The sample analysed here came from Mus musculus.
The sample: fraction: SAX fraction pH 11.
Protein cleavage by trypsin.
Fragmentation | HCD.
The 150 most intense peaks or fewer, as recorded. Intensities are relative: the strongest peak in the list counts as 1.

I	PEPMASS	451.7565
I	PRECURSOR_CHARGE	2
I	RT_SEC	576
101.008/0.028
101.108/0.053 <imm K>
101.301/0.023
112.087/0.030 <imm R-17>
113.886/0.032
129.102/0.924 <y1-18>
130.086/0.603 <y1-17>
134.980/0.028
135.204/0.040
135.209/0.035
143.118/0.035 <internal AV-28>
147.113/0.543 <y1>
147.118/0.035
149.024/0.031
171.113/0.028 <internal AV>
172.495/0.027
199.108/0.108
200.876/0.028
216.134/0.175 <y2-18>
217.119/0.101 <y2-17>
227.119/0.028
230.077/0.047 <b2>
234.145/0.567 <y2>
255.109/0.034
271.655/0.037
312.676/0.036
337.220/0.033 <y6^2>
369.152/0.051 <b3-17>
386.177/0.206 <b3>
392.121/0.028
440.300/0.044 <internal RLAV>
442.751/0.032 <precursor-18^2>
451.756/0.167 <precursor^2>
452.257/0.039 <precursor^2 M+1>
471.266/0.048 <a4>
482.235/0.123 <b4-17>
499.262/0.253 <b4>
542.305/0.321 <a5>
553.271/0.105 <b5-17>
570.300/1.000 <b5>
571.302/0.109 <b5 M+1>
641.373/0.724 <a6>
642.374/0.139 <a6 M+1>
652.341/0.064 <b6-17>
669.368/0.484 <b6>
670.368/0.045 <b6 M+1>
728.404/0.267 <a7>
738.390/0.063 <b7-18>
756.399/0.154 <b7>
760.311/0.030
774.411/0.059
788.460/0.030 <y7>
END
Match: NDRLAVSK - very strong
Monoisotopic mass: 901.4981 Da
Error: +0.4 ppm
Intensity explained: 92%
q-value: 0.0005
Neutral mass: 901.498 Da